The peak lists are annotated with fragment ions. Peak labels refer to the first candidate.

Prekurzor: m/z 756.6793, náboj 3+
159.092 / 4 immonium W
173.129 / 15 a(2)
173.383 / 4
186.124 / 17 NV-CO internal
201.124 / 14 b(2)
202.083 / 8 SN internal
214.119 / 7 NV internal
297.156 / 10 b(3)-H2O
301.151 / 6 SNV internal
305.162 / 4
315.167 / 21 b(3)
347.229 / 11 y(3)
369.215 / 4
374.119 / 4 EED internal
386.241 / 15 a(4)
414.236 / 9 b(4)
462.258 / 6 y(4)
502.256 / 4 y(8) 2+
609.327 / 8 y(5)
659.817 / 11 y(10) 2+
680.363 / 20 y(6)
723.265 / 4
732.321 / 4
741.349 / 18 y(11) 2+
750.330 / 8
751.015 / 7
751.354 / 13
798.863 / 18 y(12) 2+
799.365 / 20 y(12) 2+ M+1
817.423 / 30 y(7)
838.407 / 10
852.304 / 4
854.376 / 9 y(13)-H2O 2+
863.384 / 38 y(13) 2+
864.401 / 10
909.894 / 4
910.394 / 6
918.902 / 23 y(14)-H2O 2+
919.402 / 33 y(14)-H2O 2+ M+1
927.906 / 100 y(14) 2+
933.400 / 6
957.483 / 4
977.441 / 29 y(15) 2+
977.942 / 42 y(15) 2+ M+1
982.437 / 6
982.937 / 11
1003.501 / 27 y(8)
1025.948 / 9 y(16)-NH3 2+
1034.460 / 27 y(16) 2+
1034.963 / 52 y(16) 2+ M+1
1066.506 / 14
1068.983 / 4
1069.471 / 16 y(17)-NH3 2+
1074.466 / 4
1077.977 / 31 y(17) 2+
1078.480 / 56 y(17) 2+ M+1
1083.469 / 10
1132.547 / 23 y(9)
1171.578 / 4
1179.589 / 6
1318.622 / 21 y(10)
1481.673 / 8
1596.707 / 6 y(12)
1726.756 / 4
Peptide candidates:
1. LSNVEEDYWEWHAFDTVK: firm, 99%
Chemical formula: C105H142N24O33 | Mass error: -0.5 ppm | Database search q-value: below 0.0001 | Source protein: Succinate dehydrogenase flavoprotein subunit (sdhA, A0A0D8FVX5) | Location: 56-73 | Organism: Ferrimicrobium acidiphilum | Observed mass: 2267.016 Da | Cleavage: one end was not made by the enzyme | Order not shown by the fragments: T16-K18

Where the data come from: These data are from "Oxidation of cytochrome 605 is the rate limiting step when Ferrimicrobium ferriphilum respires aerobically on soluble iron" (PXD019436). The origin of the sample is Ferrimicrobium acidiphilum DSM 19497. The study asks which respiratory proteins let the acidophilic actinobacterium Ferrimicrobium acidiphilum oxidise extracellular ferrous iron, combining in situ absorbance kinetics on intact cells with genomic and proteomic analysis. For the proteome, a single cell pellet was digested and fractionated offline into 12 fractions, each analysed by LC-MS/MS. Sample conditions: strain: DSM 19497; material: cells. Digestion of the proteins employed trypsin. Acquired on Orbitrap Fusion with HCD.